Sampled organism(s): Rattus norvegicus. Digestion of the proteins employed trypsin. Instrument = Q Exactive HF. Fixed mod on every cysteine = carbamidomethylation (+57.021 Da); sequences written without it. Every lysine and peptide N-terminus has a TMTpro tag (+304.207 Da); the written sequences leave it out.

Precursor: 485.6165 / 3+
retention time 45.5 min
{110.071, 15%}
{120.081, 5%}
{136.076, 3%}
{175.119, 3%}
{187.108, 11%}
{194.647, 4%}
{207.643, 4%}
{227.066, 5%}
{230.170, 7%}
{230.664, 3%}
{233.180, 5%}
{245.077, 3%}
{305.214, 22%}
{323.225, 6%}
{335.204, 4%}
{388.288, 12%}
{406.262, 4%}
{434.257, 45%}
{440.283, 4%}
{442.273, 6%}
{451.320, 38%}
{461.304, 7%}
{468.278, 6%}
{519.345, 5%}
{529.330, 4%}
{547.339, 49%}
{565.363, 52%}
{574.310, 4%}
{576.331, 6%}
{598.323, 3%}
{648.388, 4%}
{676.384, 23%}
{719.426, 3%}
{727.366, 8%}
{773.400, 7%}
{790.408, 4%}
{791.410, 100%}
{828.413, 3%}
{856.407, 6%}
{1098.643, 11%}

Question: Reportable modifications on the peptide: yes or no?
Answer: None to report.

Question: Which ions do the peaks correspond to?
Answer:
b4	791.41
y2	565.36
b2	547.34
b1	434.26
y1	451.32
b3	676.38
tag ion	305.21
b4-18	773.40
a2	519.35
ED-18 internal	227.07
a1	406.26
b2-18	529.33
a3	648.39
ED internal	245.08

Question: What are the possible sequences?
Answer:
1) ELEDVNK, firm